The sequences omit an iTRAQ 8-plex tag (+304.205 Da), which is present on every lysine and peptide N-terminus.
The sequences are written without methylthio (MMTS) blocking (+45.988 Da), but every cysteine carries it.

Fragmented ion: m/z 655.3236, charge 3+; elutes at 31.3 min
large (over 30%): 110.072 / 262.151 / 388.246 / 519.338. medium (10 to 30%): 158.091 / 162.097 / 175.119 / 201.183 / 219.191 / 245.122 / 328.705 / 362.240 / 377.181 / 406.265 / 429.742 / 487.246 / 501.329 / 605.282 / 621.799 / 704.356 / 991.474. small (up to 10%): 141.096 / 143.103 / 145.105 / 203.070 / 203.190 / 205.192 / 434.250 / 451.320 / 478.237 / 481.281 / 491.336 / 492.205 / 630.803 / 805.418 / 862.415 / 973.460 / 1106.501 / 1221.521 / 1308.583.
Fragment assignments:
y1 +R	175.119
y2 +S	262.151
y3 +D	377.181
y4 +D	492.205
y5 +L	605.282
y6 +V	704.356
y7 +T	805.418
y8 +G	862.415
y9 +E	991.474
y10 +D	1106.501
y11 +D	1221.521
b1 +T	406.265
b2 +L	519.338
b3 2+ +H	328.705
b5 2+ +SD	429.742
b6 2+ +D	487.246
b9 2+ +EGT	630.803
y1-NH3	158.091
y2-NH3	245.122
y9-H2O	973.460
b2-H2O	501.329
b6-H2O 2+	478.237
b9-H2O 2+	621.799
imm. H	110.072
Proposed sequence: TLHSDDEGTVLDDSR
Probability: 99%
Molecular formula: C73[13C]7H130N23[15N]O33 | Precursor mass error: +2.7 ppm | Cleavages seen: 14 of 14 | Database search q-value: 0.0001 | Species: Homo sapiens | Observed mass: 1962.949 Da | Order not fixed by the main ion series: none

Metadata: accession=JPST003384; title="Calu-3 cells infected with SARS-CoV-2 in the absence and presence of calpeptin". The origin of the sample is Homo sapiens. Proteolysis was carried out with trypsin. Acquisition instrument: TripleTOF 5600.